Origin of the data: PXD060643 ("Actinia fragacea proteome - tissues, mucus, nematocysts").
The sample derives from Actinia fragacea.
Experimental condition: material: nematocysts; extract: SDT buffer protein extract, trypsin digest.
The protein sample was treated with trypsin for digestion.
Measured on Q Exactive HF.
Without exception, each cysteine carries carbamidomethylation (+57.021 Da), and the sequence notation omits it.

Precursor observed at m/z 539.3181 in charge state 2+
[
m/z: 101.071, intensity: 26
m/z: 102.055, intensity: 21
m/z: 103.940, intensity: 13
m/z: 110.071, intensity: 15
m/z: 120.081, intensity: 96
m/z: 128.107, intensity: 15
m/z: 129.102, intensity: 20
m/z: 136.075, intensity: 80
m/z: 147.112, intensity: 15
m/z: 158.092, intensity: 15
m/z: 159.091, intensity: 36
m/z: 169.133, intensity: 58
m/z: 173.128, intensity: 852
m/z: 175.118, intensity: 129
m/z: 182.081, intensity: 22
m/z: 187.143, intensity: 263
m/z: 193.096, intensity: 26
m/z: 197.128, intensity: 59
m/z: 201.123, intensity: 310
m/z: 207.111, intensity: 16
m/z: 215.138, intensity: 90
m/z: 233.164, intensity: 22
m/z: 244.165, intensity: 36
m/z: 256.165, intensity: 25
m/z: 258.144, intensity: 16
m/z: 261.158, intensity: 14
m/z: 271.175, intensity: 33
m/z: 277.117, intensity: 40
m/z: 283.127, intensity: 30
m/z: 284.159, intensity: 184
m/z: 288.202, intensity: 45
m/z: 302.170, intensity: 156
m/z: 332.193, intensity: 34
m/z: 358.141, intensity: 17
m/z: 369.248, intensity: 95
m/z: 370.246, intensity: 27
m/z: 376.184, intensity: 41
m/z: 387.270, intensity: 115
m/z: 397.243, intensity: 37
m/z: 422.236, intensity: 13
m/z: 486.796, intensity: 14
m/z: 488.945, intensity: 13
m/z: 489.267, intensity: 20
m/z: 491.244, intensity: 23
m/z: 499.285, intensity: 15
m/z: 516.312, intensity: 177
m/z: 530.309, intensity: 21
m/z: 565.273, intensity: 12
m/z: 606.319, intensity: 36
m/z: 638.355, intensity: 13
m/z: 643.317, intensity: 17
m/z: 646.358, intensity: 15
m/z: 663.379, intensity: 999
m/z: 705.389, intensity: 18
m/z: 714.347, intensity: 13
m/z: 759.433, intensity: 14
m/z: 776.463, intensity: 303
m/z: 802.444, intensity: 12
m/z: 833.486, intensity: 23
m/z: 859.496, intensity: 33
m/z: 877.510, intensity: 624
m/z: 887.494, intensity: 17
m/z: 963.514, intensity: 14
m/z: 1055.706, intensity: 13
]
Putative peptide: SLTIFEVLR (confident)
Elemental formula: C50H84N12O14
Calculated monoisotopic mass: 1076.6230 Da
Precursor error: -1.3 ppm
Matched intensity: 86%
Backbone bonds with an ion: 7 of 8
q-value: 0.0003
Annotation: y1+ 175.12 | y2+ 288.20 | y3+ 387.27 | y4+ 516.31 | y5+ 663.38 | y5++ 332.19 | y6+ 776.46 | y7+ 877.51 | b2+ 201.12 | b3+ 302.17 | y1-NH3+ 158.09 | y2-NH3+ 271.18 | y3-NH3+ 370.25 | y4-NH3+ 499.29 | y5-NH3+ 646.36 | y6-NH3+ 759.43 | y7-H2O+ 859.50 | y8-H2O++ 486.80 | b3-H2O+ 284.16 | b4-H2O+ 397.24 | a2+ 173.13 | prec-H2O++ 530.31 | int(LT-CO) 187.14 | int(LT-H2O) 197.13 | int(LT) 215.14 | int(IF-CO) 233.16 | int(IF) 261.16 | int(FE) 277.12 | int(FEV) 376.18 | int(IFEV) 489.27 | immonium E 102.06 | immonium F 120.08